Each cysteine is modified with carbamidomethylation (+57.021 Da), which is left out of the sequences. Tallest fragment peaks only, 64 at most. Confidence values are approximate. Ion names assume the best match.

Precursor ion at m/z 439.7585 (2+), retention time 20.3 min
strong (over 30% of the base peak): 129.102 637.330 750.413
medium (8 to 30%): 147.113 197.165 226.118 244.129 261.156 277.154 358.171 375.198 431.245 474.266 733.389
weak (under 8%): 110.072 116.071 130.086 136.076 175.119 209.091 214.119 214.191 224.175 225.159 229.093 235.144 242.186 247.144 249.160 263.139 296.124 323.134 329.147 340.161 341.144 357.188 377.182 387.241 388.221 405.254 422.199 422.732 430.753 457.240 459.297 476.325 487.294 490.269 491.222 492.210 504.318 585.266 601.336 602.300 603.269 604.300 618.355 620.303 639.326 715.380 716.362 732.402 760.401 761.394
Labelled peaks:
* 147.113 = y1
* 261.156 = y2
* 375.198 = y3
* 474.266 = y4
* 637.330 = y5
* 750.413 = y6
* 242.186 = b2
* 405.254 = b3
* 504.318 = b4
* 618.355 = b5
* 732.402 = b6
* 129.102 = y1-H2O
* 130.086 = y1-NH3
* 244.129 = y2-NH3
* 357.188 = y3-H2O
* 358.171 = y3-NH3
* 457.240 = y4-NH3
* 620.303 = y5-NH3
* 733.389 = y6-NH3
* 224.175 = b2-H2O
* 225.159 = b2-NH3
* 387.241 = b3-H2O
* 388.221 = b3-NH3
* 487.294 = b4-NH3
* 601.336 = b5-NH3
* 715.380 = b6-NH3
* 214.191 = a2
* 476.325 = a4
* 430.753 = precursor-H2O(2+)
* 431.245 = precursor-NH3(2+)
* 214.119 = int. VN
* 229.093 = int. NN
* 235.144 = int. YV-CO
* 249.160 = int. LY-CO
* 263.139 = int. YV
* 277.154 = int. LY
* 377.182 = int. YVN
* 490.269 = int. LYVN
* 491.222 = int. YVNN
* 136.076 = immonium Y
Assignment: KLYVNNK
Confidence in the match: 99%
PTMs: none
Error: +0.3 ppm
Explained intensity: 83%
Cleavages seen: 6 of 6
Organism: Homo sapiens
Residues the ladder does not order: none

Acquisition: The material is from Homo sapiens. Proteins were proteolysed with trypsin. These are HCD spectra.